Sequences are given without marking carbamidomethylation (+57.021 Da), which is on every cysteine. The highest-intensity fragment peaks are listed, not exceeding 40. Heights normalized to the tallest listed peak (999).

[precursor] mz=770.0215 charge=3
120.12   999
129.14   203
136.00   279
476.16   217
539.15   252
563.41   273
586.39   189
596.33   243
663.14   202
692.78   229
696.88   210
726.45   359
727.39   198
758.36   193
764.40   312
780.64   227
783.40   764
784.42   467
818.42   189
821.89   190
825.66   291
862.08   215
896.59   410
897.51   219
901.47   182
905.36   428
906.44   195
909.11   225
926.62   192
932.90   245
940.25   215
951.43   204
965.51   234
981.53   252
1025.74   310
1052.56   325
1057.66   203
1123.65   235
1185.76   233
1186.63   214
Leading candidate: KNEFEADAFACELGYSESLK
Estimated probability: 99%
Chemical formula: C101H150N24O36S
Monoisotopic mass: 2307.0365 Da
Precursor error: +2.7 ppm
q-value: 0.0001
Taxon: Toxoplasma gondii
Residues the ladder does not order: K1-A8, S18-K20
Annotation:
120.12,Imm-F
129.14,y1-H2O
136.00,Imm-Y
476.16,y4
563.41,y5
726.45,y6
727.39,y6 iso1
764.40,parent-H2O^3+
783.40,y7
784.42,y7 iso1
896.59,y8
897.51,y8 iso1
905.36,b8
906.44,b8 iso1
981.53,b17^2+
1025.74,y9
1052.56,b9
1123.65,b10
1185.76,y10
1186.63,y10 iso1

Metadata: Derived from Toxoplasma gondii. Protease: trypsin. The instrument used was Orbitrap Eclipse. Fragment tolerance: 0.5 m/z.